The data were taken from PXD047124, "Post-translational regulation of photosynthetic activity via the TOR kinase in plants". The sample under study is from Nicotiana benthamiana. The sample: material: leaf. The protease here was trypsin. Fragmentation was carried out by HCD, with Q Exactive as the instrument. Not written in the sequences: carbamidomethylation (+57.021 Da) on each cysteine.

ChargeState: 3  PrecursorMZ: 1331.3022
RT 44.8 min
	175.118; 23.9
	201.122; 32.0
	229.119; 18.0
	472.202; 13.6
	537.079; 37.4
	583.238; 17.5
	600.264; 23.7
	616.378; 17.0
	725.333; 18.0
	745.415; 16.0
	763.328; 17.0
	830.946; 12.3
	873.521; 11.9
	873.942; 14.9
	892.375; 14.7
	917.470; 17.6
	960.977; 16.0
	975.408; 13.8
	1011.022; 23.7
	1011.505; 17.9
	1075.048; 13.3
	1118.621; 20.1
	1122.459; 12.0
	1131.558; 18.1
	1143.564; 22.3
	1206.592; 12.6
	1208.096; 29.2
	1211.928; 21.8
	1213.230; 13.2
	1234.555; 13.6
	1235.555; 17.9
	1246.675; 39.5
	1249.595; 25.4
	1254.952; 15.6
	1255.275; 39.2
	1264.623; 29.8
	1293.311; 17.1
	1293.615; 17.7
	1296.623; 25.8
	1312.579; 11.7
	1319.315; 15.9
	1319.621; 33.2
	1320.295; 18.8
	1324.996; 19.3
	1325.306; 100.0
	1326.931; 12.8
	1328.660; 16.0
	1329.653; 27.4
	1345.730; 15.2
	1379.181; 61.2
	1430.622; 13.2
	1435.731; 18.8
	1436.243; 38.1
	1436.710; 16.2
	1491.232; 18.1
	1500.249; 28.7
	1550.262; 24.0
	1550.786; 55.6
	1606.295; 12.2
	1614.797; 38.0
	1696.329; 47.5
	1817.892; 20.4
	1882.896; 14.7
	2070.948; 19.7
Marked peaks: precursor-NH3+++ (1325.306), y25++ (1379.181), y30++ (1696.329), y11 (1246.675), y26++ isotope (1436.243), y29++ (1614.797), a2 (201.122), y23++ (1264.623), y22++ (1208.096), y28++ (1550.262), y1 (175.118), b5 (600.264), y21++ (1143.564), y32+++ (1211.928), y10 (1118.621), b17 (2070.948), precursor-H2O+++ (1324.996), y26++ (1435.731), y27-NH3++ (1491.232), b2 (229.119), b10 isotope (1235.555), y17++ (917.470), b5-NH3 (583.238), y5 (616.378), b6 (763.328), y18++ (960.977), y24++ (1328.660), y6 (745.415), y12 (1345.730), y16++ (873.942), b7 (892.375), b8-H2O (975.408), b4 (472.202), b10 (1234.555), y20++ (1075.048), y29-NH3++ (1606.295), y7 (873.521)
Ranking:
1) DIENQYETQITQIEHEVSSSGQEVQSSAKEVTQLR selected as M+1 - 50%
2) DIENQYETQ[Deamidated]ITQIEHEVSSSGQEVQSSAKEVTQLR - 40%
A deamidated peptide is hard to tell from a heavier isotope of the unmodified one.
From protein: Keratin, type I cytoskeletal 9 (KRT9, P35527) | Measured neutral mass: 3990.885 Da (M+1 peak)